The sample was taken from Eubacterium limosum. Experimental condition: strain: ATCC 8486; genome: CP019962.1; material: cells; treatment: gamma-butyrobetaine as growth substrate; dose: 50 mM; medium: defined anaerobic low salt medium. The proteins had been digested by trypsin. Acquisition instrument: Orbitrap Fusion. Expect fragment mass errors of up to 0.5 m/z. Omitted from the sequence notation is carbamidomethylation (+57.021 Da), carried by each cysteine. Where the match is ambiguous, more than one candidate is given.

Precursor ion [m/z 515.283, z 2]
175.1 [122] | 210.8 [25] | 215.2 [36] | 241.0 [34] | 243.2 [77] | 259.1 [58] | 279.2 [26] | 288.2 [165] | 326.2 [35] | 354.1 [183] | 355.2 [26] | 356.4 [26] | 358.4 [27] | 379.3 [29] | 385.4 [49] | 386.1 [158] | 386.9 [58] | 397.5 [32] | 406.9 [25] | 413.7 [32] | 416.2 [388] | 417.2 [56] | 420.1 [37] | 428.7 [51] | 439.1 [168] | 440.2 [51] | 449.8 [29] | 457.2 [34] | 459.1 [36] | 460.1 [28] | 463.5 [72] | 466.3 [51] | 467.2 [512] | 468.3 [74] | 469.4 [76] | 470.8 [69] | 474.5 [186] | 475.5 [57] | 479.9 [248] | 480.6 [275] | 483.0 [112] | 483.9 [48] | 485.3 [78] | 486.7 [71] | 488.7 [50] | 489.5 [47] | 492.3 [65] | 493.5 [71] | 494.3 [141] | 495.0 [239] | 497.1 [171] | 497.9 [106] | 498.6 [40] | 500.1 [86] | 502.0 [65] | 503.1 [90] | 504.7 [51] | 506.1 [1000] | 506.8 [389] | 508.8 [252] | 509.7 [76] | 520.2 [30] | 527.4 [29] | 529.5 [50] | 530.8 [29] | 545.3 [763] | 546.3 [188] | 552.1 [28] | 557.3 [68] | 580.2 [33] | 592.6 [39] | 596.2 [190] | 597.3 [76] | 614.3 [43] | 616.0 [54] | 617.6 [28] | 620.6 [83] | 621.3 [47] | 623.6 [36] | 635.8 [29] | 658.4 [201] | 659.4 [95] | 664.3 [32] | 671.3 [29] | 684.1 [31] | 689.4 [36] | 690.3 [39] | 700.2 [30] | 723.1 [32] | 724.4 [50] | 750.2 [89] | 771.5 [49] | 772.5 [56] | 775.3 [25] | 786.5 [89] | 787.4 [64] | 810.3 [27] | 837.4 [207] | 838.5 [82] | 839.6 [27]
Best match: EELLEQIR
Estimated probability: 99%
Modifications: none
Chemical formula: C44H76N12O16
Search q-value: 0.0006
From protein: Carbamoyl phosphate synthase small chain (carA, A0AAC9QTG3)
Location: 147-154
Order not shown by the fragments: none
Peaks accounted for:
175.1	y1
288.2	y2
416.2	y3
545.3	y4
658.4	y5
771.5	y6
259.1	b2
485.3	b4
614.3	b5
354.1	b3-H2O
467.2	b4-H2O
724.4	b6-H2O
837.4	b7-H2O
506.1	precursor-H2O++
355.2	b3-H2O iso1
417.2	y3 iso1
468.3	b4-H2O iso1
546.3	y4 iso1
659.4	y5 iso1
838.5	b7-H2O iso1